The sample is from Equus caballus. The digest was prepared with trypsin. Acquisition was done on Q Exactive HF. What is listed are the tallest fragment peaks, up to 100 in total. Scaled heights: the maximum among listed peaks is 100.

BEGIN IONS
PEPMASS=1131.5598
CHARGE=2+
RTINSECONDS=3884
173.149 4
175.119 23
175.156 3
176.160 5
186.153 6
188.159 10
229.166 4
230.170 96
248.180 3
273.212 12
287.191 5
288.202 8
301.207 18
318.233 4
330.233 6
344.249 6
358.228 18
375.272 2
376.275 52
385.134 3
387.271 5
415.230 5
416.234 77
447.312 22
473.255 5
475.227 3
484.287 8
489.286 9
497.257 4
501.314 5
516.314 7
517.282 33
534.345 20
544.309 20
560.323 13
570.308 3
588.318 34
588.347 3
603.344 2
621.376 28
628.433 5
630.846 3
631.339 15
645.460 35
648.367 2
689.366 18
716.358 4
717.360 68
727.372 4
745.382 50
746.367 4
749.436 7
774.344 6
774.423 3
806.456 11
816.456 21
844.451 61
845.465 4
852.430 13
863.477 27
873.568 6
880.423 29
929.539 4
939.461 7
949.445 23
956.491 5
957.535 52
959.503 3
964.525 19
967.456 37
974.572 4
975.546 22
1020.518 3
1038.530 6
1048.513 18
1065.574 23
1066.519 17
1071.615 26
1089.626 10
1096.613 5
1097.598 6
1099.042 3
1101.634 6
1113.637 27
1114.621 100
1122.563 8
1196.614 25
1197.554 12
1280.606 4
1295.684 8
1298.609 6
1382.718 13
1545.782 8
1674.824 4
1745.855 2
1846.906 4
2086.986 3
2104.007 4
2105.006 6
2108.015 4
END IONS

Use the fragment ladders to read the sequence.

With a charge of 2+, the precursor at m/z 1131.5598 amounts to 2261.105 Da as a neutral molecule.

The y series goes from the C-terminus, and its starting value is water plus a proton (19.018):
y1 376.275: +357.257 = K(+229.16)
y2 447.312: +71.037 = A
y3 534.345: +87.033 = S
y4 621.376: +87.031 = S
y5 749.436: +128.060 = Q
y6 806.456: +57.020 = G
y7 863.477: +57.021 = G
y8 964.525: +101.048 = T
y9 1065.574: +101.049 = T
y10 1196.614: +131.040 = M
y11 1295.684: +99.070 = V
y12 1382.718: +87.034 = S
y13 1545.782: +163.064 = Y
y14 1674.824: +129.042 = E
y15 1745.855: +71.031 = A
y16 1846.906: +101.051 = T
Interval from the last y ion to the full peptide (MH+): 415.21 = an open gap

From the N-terminus, the b series, with one proton (1.007) as its origin:
b1 301.207: +300.200 = A with the terminal +229.16
b2 416.234: +115.027 = D
b3 517.282: +101.048 = T
b4 588.318: +71.036 = A
b5 717.360: +129.042 = E
b6 880.423: +163.063 = Y
b7 967.456: +87.033 = S
b8 1066.519: +99.063 = V
b9 1197.554: +131.035 = M
b10 1298.609: +101.055 = T

The matching peptide is [TMT6plex]-ADTAEYSVMTTGGQSSAK[TMT6plex]; 2261.125 Da is its calculated mass.

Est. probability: 99%
Peak labels: 230.170 is intact tag; 416.234 is b2; 717.360 is b5; 376.275 is y1; 967.456 is b7; 588.318 is b4; 517.282 is b3; 880.423 is b6; 621.376 is y4; 863.477 is y7; 1196.614 is y10; 1065.574 is y9; 949.445 is b7-H2O; 447.312 is y2; 534.345 is y3; 964.525 is y8; 1048.513 is b8-H2O; 301.207 is b1; 689.366 is a5; 1066.519 is b8; 852.430 is a6; 560.323 is a4; 1382.718 is y12; 273.212 is a1; 1197.554 is b9; 806.456 is y6; 489.286 is a3; 1545.782 is y13; 1122.563 is prec-H2O++; 1295.684 is y11; 749.436 is y5; 939.461 is a7; 1038.530 is a8; 1298.609 is b10; 1674.824 is y14; 845.465 is y7-H2O; 1280.606 is b10-H2O; 1846.906 is y16; 570.308 is b4-H2O; 1745.855 is y15